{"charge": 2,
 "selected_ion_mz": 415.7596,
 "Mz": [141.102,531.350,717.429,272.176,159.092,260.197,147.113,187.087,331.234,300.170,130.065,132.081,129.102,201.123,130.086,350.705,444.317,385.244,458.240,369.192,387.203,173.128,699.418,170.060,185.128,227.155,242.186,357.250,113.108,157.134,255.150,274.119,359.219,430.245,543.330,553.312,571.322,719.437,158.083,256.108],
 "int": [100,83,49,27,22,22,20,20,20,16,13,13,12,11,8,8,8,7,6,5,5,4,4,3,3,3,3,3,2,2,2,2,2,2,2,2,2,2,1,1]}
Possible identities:
1. LWSLALK - 99%
PTMs: none | Calculated monoisotopic mass: 829.5062 Da | Error: -1.8 ppm | Explained intensity: 68% | Backbone bonds with an ion: 6 of 6 | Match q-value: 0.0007 | Source protein: Spectrin alpha chain, erythrocytic 1 (Spta1, P08032) | Taxon: Mus musculus | Precursor neutral mass: 829.505 Da
Peak identities: y(5) = 531.35 | y(6) = 717.43 | a(2) = 272.18 | imm(W) = 159.09 | y(2) = 260.20 | y(1) = 147.11 | y(3) = 331.23 | b(2) = 300.17 | y(1)-H2O = 129.10 | internal SL = 201.12 | y(1)-NH3 = 130.09 | y(6)-NH3++ = 350.71 | y(4) = 444.32 | internal SLAL = 385.24 | internal WSLA = 458.24 | b(3)-H2O = 369.19 | b(3) = 387.20 | internal SL-CO = 173.13 | y(6)-H2O = 699.42 | internal LA = 185.13 | y(2)-H2O = 242.19 | internal LA-CO = 157.13 | internal WS = 274.12 | y(6)++ = 359.22 | a(5) = 543.33 | b(5)-H2O = 553.31 | b(5) = 571.32 | internal WS-H2O = 256.11

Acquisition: In terms of species, the sample is from Mus musculus. Recorded for this sample: material: brain. Protease used: trypsin. The peptides were measured on Q Exactive.